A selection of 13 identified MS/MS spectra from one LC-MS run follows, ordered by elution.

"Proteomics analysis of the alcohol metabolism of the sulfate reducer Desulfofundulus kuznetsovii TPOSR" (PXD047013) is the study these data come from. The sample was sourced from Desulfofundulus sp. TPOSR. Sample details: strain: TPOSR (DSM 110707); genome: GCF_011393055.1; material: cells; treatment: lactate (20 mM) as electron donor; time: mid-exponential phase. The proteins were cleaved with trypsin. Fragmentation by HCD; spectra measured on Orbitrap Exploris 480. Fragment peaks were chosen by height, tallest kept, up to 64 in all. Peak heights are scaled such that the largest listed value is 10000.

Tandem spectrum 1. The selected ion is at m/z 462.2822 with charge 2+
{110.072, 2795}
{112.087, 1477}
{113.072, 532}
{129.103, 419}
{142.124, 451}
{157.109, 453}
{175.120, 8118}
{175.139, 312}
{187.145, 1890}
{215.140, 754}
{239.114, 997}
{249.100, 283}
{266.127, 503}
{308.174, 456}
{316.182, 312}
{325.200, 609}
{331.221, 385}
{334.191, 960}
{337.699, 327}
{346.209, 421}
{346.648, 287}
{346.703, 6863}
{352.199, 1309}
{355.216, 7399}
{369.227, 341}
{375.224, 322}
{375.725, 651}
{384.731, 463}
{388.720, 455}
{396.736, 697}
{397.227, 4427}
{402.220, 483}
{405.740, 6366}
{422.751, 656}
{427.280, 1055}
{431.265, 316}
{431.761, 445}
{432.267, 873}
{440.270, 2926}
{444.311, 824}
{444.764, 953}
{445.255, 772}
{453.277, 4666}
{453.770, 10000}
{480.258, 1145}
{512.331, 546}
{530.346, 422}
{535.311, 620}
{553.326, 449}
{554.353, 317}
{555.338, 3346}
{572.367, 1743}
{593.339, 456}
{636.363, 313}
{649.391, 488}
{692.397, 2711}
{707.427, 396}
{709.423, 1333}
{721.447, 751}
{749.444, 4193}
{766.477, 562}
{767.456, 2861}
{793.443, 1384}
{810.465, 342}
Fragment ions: 175.120 (y1 +R) | 331.221 (y2 +R) | 444.311 (y3 +L) | 572.367 (y4 +Q) | 709.423 (y5 +H) | 355.216 (y5^2) | 810.465 (y6 +T) | 405.740 (y6^2) | 215.140 (b2 +IT) | 352.199 (b3 +H) | 480.258 (b4 +Q) | 593.339 (b5 +L) | 749.444 (b6 +R) | 375.224 (b6^2) | 157.109 (y1-H2O) | 427.280 (y3-NH3) | 554.353 (y4-H2O) | 555.338 (y4-NH3) | 692.397 (y5-NH3) | 346.703 (y5-NH3^2) | 793.443 (y6-NH3) | 396.736 (y6-H2O^2) | 397.227 (y6-NH3^2) | 334.191 (b3-H2O) | 187.145 (a2) | 721.447 (a6) | 453.277 (p-H2O^2) | 453.770 (p-NH3^2) | 239.114 (int(TH)) | 266.127 (int(HQ)) | 535.311 (int(HQLR)) | 110.072 (Imm-H) | 112.087 (Imm-R-NH3)
Best match: ITHQLRR
Confidence in the match: 99%
Modifications: none | Bond coverage: 6 of 6

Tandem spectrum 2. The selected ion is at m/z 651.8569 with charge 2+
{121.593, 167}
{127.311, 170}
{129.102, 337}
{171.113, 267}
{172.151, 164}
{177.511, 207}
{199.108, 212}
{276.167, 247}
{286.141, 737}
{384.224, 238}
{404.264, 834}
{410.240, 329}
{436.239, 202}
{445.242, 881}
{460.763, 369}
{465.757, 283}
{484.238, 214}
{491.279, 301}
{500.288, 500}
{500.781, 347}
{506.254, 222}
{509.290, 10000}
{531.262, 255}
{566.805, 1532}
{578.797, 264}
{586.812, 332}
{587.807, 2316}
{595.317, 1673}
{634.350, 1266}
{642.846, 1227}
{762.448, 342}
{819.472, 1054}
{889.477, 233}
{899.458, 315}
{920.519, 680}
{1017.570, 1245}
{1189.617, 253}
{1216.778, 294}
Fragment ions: 404.264 (y3 +TRK) | 634.350 (y5 +TE) | 762.448 (y6 +K) | 819.472 (y7 +G) | 410.240 (y7^2) | 920.519 (y8 +T) | 460.763 (y8^2) | 1017.570 (y9 +P) | 509.290 (y9^2) | 566.805 (y10^2 +D) | 1189.617 (y11 +G) | 595.317 (y11^2) | 171.113 (b2 +IG) | 286.141 (b3 +D) | 484.238 (b5 +PT) | 899.458 (b9) | 578.797 (b11^2 +TR) | 129.102 (y1-H2O) | 500.288 (y9-H2O^2) | 500.781 (y9-NH3^2) | 642.846 (p-H2O^2) | 199.108 (int(PT)) | 384.224 (int(PTGK))
Best match: IGDPTGKTETRK
Confidence in the match: 99%
Modifications: none | Bond coverage: 9 of 11

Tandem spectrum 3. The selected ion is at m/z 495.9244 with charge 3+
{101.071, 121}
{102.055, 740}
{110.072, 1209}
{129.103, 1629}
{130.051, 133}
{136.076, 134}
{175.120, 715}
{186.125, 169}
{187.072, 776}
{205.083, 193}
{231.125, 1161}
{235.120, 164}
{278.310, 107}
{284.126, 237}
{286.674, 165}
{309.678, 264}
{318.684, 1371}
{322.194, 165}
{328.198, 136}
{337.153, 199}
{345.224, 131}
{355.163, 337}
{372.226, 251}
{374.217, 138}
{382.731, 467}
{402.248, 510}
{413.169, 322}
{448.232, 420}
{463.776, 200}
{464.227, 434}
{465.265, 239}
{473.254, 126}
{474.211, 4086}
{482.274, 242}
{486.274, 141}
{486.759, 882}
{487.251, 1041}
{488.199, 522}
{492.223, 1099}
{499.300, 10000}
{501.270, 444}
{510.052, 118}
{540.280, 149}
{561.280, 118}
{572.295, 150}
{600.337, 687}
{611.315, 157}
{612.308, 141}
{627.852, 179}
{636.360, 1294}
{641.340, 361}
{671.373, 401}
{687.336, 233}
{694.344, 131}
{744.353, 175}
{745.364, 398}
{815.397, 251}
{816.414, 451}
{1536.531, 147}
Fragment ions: 205.083 (y2 +EG) | 488.199 (y5 +PGE) | 687.336 (y7 +KA) | 744.353 (y8 +G) | 815.397 (y9 +A) | 372.226 (b4) | 501.270 (b5 +E) | 600.337 (b6 +V) | 671.373 (b7 +A) | 641.340 (b14^2) | 187.072 (y2-H2O) | 102.055 (Imm-E)
Best match: TAKAEVAAGKAPGEEG
Confidence in the match: 90%
Modifications: none | Bond coverage: 8 of 15

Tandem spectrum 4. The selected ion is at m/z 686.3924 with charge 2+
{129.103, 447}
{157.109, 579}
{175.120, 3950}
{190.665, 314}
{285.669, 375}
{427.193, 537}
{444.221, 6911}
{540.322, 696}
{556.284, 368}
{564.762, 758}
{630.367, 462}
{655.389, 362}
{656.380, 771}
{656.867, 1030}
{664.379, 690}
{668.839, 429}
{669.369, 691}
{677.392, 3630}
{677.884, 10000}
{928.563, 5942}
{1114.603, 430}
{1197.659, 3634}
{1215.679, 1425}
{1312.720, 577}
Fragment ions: 175.120 (y1 +R) | 630.367 (y6) | 928.563 (y9 +KAV) | 1114.603 (y11 +AD) | 1215.679 (y12 +T) | 444.221 (b4) | 1197.659 (b12) | 157.109 (y1-H2O) | 427.193 (b4-NH3) | 677.392 (p-H2O^2) | 677.884 (p-NH3^2)
Best match: RTADKAVILGGDR
Confidence in the match: 90%
Modifications: none | Bond coverage: 5 of 12

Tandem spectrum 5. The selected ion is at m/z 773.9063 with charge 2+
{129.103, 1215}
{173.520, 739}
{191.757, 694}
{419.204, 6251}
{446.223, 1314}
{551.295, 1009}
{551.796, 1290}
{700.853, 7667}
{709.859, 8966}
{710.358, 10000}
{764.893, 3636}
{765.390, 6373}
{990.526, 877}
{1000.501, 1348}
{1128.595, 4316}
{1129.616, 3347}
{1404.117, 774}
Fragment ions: 446.223 (y4) | 1128.595 (y10) | 419.204 (b3 +FRD) | 551.295 (b9^2) | 700.853 (b12^2 +PSD) | 129.103 (y1-H2O) | 764.893 (p-H2O^2) | 765.390 (p-NH3^2) | 551.796 (b9^2+i)
Best match: FRDPQLTSRPSDK
Confidence in the match: 90%
Modifications: none | Bond coverage: 3 of 12

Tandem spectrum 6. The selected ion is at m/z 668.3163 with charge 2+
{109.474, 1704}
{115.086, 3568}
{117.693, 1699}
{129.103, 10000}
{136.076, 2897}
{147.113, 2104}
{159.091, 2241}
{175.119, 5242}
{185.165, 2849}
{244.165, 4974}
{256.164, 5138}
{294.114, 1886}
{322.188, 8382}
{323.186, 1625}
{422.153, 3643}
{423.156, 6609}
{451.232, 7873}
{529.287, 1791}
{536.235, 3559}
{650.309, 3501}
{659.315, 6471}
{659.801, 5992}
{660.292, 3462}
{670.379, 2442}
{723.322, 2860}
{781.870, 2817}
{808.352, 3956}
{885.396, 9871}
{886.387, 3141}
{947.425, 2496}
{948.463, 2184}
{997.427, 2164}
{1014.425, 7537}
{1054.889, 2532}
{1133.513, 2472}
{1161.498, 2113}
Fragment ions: 175.119 (y1 +R) | 322.188 (y2 +F) | 451.232 (y3 +E) | 808.352 (y6 +QND) | 885.396 (b8) | 1014.425 (b9 +E) | 1161.498 (b10 +F) | 947.425 (y7-NH3) | 1133.513 (y8-NH3) | 997.427 (b9-NH3) | 659.315 (p-H2O^2) | 659.801 (p-NH3^2) | 159.091 (Imm-W)
Best match: GGAWRQNDEFR
Confidence in the match: 90%
Modifications: none | Bond coverage: 4 of 10

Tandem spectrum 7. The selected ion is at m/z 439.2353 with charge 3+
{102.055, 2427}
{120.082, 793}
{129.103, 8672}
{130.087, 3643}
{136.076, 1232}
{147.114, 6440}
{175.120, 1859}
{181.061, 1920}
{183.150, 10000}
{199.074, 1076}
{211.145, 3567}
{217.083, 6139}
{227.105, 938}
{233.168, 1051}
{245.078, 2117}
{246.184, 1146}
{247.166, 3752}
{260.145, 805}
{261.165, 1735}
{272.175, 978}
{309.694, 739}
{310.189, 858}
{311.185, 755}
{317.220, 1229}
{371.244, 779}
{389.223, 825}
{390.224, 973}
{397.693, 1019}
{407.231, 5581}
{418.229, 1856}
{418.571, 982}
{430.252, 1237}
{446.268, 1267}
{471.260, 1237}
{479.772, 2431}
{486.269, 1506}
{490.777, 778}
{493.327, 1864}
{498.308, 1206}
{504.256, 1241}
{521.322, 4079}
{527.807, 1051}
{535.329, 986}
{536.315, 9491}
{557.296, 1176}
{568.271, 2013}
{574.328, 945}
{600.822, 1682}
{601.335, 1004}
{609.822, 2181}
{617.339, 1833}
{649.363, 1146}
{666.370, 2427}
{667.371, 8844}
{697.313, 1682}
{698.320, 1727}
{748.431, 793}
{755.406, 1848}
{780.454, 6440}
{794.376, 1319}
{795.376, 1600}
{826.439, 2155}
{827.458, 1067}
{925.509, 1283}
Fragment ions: 147.114 (y1 +K) | 246.184 (y2 +V) | 317.220 (y3 +A) | 446.268 (y4 +E) | 574.328 (y5 +Q) | 479.772 (y8^2 +RID) | 536.315 (y9^2 +I) | 245.078 (b2 +DE) | 129.103 (y1-H2O) | 130.087 (y1-NH3) | 557.296 (y5-NH3) | 471.260 (y8-NH3^2) | 527.807 (y9-NH3^2) | 217.083 (a2) | 498.308 (int(IRID)) | 102.055 (Imm-E)
Best match: DEIRIDQEAVK
Confidence in the match: 99%
Modifications: none | Bond coverage: 7 of 10

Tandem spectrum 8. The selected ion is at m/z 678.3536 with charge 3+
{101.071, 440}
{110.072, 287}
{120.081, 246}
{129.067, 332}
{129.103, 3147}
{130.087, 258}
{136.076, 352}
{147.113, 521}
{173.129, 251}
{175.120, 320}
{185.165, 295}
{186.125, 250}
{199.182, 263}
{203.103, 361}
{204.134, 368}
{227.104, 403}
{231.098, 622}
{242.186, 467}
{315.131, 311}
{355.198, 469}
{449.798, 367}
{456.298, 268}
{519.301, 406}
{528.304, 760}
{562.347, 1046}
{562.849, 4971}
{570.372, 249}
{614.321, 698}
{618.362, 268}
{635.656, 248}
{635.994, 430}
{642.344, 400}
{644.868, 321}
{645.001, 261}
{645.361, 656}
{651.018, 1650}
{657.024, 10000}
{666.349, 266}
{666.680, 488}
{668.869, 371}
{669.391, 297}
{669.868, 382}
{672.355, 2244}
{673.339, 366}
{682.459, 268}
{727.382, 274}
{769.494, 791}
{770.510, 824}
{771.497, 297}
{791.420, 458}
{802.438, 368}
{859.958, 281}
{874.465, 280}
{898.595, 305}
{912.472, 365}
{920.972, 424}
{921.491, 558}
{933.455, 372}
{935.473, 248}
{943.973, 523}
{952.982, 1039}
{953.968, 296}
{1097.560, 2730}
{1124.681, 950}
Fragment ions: 147.113 (y1 +K) | 204.134 (y2 +G) | 859.958 (y14^2) | 315.131 (b4) | 727.382 (b13^2) | 791.420 (b14^2 +K) | 943.973 (b17^2 +M(ox)TG) | 129.103 (y1-H2O) | 130.087 (y1-NH3) | 186.125 (y2-H2O) | 645.361 (y6-CH4SO) | 933.455 (y8-H2O) | 935.473 (b17-NH3^2) | 657.024 (p-CH4SO^3) | 672.355 (p-H2O^3)
Best match: GGAEVENLRRELEKM(ox)TGK
Confidence in the match: 90%
Modifications: oxidation on M15 | Bond coverage: 5 of 17

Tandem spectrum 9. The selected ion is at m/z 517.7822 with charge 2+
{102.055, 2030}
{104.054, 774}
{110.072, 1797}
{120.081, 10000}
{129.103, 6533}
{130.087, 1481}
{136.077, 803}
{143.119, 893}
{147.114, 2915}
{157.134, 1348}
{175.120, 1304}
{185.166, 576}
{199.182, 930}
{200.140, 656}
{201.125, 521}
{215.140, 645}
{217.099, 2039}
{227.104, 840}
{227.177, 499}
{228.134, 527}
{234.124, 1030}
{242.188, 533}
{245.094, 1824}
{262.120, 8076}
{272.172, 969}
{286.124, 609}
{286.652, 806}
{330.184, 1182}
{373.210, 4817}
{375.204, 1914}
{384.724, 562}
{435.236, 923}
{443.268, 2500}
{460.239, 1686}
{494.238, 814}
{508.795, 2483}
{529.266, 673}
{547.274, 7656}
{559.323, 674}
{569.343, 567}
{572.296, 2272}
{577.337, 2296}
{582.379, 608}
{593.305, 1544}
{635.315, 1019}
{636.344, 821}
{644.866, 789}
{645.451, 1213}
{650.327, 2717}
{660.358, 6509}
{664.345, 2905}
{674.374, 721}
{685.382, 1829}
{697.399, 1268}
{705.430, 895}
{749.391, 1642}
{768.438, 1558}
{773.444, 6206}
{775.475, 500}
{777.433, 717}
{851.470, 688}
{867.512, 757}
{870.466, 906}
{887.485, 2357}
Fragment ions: 147.114 (y1 +K) | 373.210 (y3 +PE) | 460.239 (y4 +S) | 547.274 (y5 +S) | 660.358 (y6 +I) | 773.444 (y7 +L) | 887.485 (y8 +N) | 262.120 (b2 +FN) | 375.204 (b3 +L) | 129.103 (y1-H2O) | 130.087 (y1-NH3) | 529.266 (y5-H2O) | 870.466 (y8-NH3) | 245.094 (b2-NH3) | 234.124 (a2) | 199.182 (int(LI-CO)) | 200.140 (int(NL-CO)) | 201.125 (int(IS)) | 227.104 (int(PE)) | 227.177 (int(LI)) | 228.134 (int(NL)) | 102.055 (Imm-E) | 120.081 (Imm-F)
Best match: FNLISSPEK
Confidence in the match: 99%
Modifications: none | Bond coverage: 7 of 8
Probably co-isolated: RLEIGQAVLHYPR (3+), giving 175.120 (y1) | 272.172 (y2) | 435.236 (y3) | 569.343 (b5) | 572.296 (y4) | 685.382 (y5) | 697.399 (b6) | 768.438 (b7) | 867.512 (b8)

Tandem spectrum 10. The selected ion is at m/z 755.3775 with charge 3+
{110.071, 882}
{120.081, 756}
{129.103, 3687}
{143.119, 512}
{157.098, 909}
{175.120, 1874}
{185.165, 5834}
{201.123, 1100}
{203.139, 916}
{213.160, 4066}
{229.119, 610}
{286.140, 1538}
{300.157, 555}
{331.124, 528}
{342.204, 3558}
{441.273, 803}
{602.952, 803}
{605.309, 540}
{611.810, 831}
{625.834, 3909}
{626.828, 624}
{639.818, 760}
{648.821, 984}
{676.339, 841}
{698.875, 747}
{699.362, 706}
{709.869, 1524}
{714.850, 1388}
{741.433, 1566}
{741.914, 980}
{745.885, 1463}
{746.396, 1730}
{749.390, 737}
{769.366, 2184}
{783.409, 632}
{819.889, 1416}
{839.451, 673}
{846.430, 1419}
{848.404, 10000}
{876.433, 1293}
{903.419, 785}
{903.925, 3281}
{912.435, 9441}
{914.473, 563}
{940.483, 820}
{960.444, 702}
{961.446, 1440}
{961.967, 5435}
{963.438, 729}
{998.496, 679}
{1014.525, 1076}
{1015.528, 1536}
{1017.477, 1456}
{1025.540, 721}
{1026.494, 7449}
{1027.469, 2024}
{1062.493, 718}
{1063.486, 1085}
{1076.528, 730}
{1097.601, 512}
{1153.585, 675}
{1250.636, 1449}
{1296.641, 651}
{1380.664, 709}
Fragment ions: 175.120 (y1 +R) | 611.810 (y10^2) | 676.339 (y11^2 +E) | 769.366 (y13^2 +GE) | 819.889 (y14^2 +T) | 848.404 (y15^2 +G) | 912.435 (y16^2 +Q) | 961.967 (y17^2 +V) | 1026.494 (y18^2 +E) | 213.160 (b2 +LV) | 342.204 (b3 +E) | 441.273 (b4 +V) | 903.419 (y16-H2O^2) | 903.925 (y16-NH3^2) | 1017.477 (y18-H2O^2) | 185.165 (a2) | 201.123 (int(VE-CO)) | 229.119 (int(VE)) | 120.081 (Imm-F)
Best match: LVEVQGTGEEASFTREELNR
Confidence in the match: 90%
Modifications: none | Bond coverage: 9 of 19

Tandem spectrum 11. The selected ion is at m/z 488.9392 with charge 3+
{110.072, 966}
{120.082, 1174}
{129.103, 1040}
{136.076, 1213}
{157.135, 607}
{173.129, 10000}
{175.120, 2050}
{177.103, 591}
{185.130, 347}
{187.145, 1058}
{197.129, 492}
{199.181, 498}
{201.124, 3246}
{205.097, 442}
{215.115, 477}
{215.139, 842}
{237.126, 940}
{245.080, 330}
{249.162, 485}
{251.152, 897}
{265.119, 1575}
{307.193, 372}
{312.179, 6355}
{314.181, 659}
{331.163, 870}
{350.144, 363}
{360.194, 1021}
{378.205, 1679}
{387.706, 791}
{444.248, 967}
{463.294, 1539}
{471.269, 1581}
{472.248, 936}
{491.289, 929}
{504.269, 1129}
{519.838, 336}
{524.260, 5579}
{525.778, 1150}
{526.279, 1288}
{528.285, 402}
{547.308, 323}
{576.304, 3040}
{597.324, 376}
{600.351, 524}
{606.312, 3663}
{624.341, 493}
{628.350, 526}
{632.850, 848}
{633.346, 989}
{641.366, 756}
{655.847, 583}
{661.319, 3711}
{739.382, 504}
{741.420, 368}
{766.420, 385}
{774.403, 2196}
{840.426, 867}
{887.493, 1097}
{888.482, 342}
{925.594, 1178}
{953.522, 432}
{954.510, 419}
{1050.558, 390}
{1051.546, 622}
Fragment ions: 175.120 (y1 +R) | 312.179 (y2 +H) | 524.260 (y4 +PD) | 661.319 (y5 +H) | 331.163 (y5^2) | 774.403 (y6 +L) | 387.706 (y6^2) | 887.493 (y7 +I) | 444.248 (y7^2) | 1050.558 (y8 +Y) | 525.778 (y8^2) | 576.304 (y9^2 +T) | 632.850 (y10^2 +I) | 201.124 (b2 +SL) | 173.129 (a2) | 187.145 (int(IT-CO)) | 197.129 (int(IT-H2O)) | 215.139 (int(IT)) | 237.126 (int(TY-CO)) | 251.152 (int(LH)) | 265.119 (int(TY)) | 350.144 (int(HPD)) | 360.194 (int(ITY-H2O)) | 378.205 (int(ITY)) | 491.289 (int(LITY)) | 110.072 (Imm-H) | 136.076 (Imm-Y) | 526.279 (y8^2+i) | 633.346 (y10^2+i)
Best match: SLITYILHPDHR
Confidence in the match: 99%
Modifications: none | Bond coverage: 9 of 11

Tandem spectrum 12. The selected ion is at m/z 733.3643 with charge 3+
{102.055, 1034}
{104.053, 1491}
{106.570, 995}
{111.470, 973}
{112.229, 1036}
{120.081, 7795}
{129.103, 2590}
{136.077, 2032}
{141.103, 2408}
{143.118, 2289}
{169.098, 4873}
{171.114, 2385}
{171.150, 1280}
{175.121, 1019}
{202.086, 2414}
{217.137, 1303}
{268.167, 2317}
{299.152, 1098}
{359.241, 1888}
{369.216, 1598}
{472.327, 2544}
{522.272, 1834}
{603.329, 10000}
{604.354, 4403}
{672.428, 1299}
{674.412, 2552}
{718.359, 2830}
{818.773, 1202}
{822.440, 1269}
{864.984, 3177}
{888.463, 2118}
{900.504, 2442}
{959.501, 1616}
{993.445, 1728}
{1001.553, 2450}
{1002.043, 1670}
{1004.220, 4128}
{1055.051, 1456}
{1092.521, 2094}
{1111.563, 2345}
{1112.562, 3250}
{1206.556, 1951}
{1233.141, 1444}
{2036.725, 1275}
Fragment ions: 175.121 (y1 +R) | 603.329 (y5) | 718.359 (y6 +D) | 888.463 (y8 +AV) | 959.501 (y9 +A) | 202.086 (b2 +SN) | 993.445 (b9) | 1092.521 (b10 +V) | 102.055 (Imm-E) | 104.053 (Imm-M) | 120.081 (Imm-F) | 136.077 (Imm-Y)
Best match: SNIPAM(ox)AEYVFAAVDPSFPR
Confidence in the match: 90%
Modifications: oxidation on M6 | Bond coverage: 8 of 19

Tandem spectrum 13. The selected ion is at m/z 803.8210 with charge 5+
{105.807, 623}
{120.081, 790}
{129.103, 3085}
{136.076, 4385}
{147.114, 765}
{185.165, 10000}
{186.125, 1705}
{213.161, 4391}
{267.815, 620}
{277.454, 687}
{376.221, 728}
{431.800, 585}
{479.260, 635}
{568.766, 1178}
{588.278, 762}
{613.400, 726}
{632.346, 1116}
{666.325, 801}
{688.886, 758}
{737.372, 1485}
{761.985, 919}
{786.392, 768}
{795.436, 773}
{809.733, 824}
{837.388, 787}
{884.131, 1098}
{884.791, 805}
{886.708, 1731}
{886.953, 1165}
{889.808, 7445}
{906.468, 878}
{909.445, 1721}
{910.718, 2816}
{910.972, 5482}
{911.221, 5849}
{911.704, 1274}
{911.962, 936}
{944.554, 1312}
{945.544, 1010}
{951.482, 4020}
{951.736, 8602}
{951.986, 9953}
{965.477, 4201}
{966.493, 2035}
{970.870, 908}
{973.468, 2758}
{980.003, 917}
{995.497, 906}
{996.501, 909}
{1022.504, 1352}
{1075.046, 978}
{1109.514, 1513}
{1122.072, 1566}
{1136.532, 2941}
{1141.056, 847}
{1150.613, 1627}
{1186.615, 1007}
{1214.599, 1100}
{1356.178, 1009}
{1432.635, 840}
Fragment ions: 147.114 (y1 +K) | 965.477 (y8) | 1150.613 (y10 +GK) | 632.346 (y11^2 +L) | 688.886 (y12^2 +L) | 1122.072 (y19^2) | 889.808 (y23^3) | 213.161 (b2 +VI) | 376.221 (b3 +Y) | 886.953 (b15^2) | 980.003 (b17^2 +AD) | 129.103 (y1-H2O) | 588.278 (y5-H2O) | 666.325 (b11-NH3^2) | 185.165 (a2) | 120.081 (Imm-F) | 136.076 (Imm-Y)
Best match: VIYPEQFKDIDPAQKADEIYQFLLGKPVYEQMAK
Confidence in the match: 90%
Modifications: none | Bond coverage: 10 of 33